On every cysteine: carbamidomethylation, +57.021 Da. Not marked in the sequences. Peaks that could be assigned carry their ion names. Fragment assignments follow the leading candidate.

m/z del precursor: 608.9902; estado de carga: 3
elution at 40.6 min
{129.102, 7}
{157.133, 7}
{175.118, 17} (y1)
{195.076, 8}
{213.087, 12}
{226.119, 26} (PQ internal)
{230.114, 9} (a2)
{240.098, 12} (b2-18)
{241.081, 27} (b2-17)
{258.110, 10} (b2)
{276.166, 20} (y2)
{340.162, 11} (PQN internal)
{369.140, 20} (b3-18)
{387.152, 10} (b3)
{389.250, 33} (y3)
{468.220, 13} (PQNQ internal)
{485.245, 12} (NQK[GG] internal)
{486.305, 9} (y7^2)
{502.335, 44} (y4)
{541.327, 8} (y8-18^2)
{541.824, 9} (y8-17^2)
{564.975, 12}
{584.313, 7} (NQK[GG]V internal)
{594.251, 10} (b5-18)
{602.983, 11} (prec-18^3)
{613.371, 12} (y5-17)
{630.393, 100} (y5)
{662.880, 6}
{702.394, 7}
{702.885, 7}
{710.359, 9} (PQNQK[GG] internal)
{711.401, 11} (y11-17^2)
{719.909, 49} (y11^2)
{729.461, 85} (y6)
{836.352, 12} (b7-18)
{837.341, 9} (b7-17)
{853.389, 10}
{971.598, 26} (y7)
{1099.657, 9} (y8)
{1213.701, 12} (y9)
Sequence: QEEPQNQK[GG]VQLLTR (prob. 0.99)
Mods: a diglycine remnant of ubiquitin on K8
Molecular formula: C76H129N25O27
Calculated monoisotopic mass: 1823.9490 Da
Bond coverage: 11 of 13
Protein match: Protein PML (Pml, Q60953)
Location: 365-378
Taxon: Mus musculus
Measured neutral mass: 1823.949 Da

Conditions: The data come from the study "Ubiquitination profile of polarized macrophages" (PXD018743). The material is from Mus musculus. Conditions of this sample: material: macrophages; treatment: vehicle (PBS); extract: K-ε-GG ubiquitin remnant peptide enrichment. Enzyme: trypsin. Fragmentation by HCD; spectra measured on Q Exactive.